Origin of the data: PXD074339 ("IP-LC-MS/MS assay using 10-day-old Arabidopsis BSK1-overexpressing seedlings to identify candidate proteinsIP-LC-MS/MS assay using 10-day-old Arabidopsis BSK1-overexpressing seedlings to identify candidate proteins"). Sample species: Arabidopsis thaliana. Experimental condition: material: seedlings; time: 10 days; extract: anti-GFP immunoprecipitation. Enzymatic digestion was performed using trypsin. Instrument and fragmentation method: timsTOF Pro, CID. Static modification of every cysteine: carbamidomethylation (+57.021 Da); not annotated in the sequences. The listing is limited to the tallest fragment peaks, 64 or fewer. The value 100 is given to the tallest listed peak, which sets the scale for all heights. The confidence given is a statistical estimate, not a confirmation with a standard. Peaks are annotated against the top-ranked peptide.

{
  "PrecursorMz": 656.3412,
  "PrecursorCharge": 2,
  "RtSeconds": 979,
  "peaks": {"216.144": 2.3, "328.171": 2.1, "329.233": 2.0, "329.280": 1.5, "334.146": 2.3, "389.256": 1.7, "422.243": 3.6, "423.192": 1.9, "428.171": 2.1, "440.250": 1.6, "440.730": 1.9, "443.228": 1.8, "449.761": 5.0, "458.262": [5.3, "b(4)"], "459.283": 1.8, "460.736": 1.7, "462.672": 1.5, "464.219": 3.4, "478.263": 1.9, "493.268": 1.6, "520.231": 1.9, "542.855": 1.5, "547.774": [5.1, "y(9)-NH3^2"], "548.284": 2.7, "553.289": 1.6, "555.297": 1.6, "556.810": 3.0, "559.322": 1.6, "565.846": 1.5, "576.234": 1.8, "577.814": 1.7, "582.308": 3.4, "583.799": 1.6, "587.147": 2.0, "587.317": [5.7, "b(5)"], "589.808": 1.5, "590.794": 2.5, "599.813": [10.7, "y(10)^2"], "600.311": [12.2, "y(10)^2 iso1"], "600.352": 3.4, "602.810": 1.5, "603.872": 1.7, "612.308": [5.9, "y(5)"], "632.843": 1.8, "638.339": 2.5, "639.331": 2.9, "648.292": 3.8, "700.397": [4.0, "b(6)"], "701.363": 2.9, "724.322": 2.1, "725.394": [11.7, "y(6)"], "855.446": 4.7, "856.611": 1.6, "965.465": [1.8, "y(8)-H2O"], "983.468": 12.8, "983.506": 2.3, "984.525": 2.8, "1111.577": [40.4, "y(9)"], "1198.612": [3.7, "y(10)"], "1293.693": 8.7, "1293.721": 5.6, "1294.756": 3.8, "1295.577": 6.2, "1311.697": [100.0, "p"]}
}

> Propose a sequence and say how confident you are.
LSKEEINSTYK (99%)